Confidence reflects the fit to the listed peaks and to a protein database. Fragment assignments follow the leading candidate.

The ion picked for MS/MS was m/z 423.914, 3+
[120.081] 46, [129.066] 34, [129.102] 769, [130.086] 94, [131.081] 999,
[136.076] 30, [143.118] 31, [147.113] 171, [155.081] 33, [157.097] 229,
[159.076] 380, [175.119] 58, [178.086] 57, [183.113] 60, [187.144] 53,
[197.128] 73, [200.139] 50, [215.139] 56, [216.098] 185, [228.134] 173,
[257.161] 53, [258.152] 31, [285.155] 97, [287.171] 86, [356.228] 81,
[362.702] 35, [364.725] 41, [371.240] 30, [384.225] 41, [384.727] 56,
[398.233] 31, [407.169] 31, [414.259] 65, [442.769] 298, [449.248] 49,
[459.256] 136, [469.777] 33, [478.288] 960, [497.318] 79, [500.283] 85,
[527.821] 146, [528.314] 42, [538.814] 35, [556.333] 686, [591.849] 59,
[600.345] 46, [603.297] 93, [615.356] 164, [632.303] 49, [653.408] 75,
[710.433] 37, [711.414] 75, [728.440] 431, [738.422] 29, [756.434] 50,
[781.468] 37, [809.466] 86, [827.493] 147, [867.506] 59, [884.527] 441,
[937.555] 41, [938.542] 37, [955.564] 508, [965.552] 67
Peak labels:
147.113: y1
459.256: y4
615.356: y5
728.440: y6
364.725: y6(2+)
414.259: y7(2+)
884.527: y8
442.769: y8(2+)
955.564: y9
478.288: y9(2+)
527.821: y10(2+)
556.333: y11(2+)
591.849: y12(2+)
159.076: b2
216.098: b3
129.102: y1-18
130.086: y1-17
257.161: y2-18
710.433: y6-18
711.414: y6-17
867.506: y8-17
937.555: y9-18
938.542: y9-17
469.777: y9-17(2+)
131.081: a2
129.066: internal AG
157.097: internal GV
228.134: internal AGV
285.155: internal GVAG
Possible sequences:
* SAGVAGVIRPSQK (confidence 99%)
Calculated mass: 1268.7201 Da; Share of listed intensity explained: 79%

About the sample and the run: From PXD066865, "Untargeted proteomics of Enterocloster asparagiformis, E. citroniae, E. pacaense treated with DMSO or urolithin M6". Sample conditions: material: cell lysate; treatment: vehicle (DMSO); time: 4 h. Protease used: trypsin. The mass spectrometer was Orbitrap Fusion.